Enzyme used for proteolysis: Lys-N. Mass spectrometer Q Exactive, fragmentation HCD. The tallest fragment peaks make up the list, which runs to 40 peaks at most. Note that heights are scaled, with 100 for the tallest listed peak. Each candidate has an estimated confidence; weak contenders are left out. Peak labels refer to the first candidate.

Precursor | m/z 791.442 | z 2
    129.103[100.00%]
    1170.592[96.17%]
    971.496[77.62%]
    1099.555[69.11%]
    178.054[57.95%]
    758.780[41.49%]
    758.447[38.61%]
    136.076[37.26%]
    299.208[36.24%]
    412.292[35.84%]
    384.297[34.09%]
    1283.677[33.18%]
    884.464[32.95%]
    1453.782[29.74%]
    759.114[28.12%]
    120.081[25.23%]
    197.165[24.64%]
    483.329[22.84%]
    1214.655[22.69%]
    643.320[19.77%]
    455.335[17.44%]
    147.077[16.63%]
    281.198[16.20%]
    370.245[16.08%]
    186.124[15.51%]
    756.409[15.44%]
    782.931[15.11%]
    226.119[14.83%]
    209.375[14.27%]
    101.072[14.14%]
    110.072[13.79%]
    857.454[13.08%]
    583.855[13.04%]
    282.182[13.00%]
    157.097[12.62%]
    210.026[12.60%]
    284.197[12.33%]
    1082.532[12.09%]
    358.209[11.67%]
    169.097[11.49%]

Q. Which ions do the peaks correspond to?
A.
1170.592 → y11
971.496 → y9
1099.555 → y10
136.076 → imm Y
299.208 → b3
412.292 → b4
384.297 → a4
1283.677 → y12
884.464 → y8
1453.782 → y14
483.329 → b5
643.320 → y5
455.335 → a5
281.198 → b3-H2O
186.124 → b2
756.409 → y6
782.931 → precursor-NH3²⁺
101.072 → imm Q
583.855 → b12²⁺
282.182 → b3-NH3
284.197 → internal GLL
1082.532 → y10-NH3
169.097 → b2-NH3

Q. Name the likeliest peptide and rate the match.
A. KGLLAQSGAIARYYA
Probability correct: 99%

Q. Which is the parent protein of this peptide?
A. Glutathione transferase (A0A1I8I051), residues 212 to 226; it is shared, with other genes numbering 3.

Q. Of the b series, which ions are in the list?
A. b2, b3, b4, b5 and b12.

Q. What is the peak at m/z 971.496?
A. m/z 971.496 = y9; the last 9 residues (SGAIARYYA), charge 1+.